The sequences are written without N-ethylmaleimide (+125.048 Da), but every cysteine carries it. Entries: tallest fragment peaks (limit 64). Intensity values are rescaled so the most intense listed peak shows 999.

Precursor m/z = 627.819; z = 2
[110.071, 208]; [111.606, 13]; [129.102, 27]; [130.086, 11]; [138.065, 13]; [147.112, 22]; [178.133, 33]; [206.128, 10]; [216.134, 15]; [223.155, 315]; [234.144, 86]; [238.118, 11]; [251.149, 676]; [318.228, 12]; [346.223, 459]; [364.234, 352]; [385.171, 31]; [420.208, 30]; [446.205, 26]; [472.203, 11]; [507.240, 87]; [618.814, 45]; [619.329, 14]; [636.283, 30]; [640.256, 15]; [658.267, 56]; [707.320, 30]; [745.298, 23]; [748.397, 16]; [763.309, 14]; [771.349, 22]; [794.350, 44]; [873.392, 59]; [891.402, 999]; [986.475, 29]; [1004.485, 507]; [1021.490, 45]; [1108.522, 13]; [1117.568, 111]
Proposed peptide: HLIPSAESGESK
Match confidence: 0.99
PTMs: none | Formula: C53H87N15O20 | Share of listed intensity explained: 95% | Bonds covered: 10 of 11 | Order not fixed by the main ion series: G9-E10
Ions assigned:
[110.071, 208] imm(H); [111.606, 13] ?; [129.102, 27] y1-H2O+; [130.086, 11] y1-NH3+; [138.065, 13] ?; [147.112, 22] y1+; [178.133, 33] ?; [206.128, 10] ?; [216.134, 15] y2-H2O+; [223.155, 315] a2+; [234.144, 86] y2+; [238.118, 11] ?; [251.149, 676] b2+; [318.228, 12] ?; [346.223, 459] b3-H2O+; [364.234, 352] b3+; [385.171, 31] internal PSAE; [420.208, 30] y4+; [446.205, 26] y9++; [472.203, 11] internal PSAES; [507.240, 87] y5+; [618.814, 45] precursor-H2O++; [619.329, 14] ?; [636.283, 30] y6+; [640.256, 15] ?; [658.267, 56] ?; [707.320, 30] y7+; [745.298, 23] ?; [748.397, 16] b7+; [763.309, 14] ?; [771.349, 22] ?; [794.350, 44] y8+; [873.392, 59] y9-H2O+; [891.402, 999] y9+; [986.475, 29] y10-H2O+; [1004.485, 507] y10+; [1021.490, 45] b10+; [1108.522, 13] b11+; [1117.568, 111] y11+

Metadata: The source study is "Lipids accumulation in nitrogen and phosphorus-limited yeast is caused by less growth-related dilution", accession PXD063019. Organisms in this study: Yarrowia lipolytica and Rhodotorula toruloides. The sample: strain: IFO0880; material: cells; method: label-free data-dependent acquisition, Orbitrap Fusion Lumos. The proteins had been digested by trypsin. MS/MS fragmentation: HCD.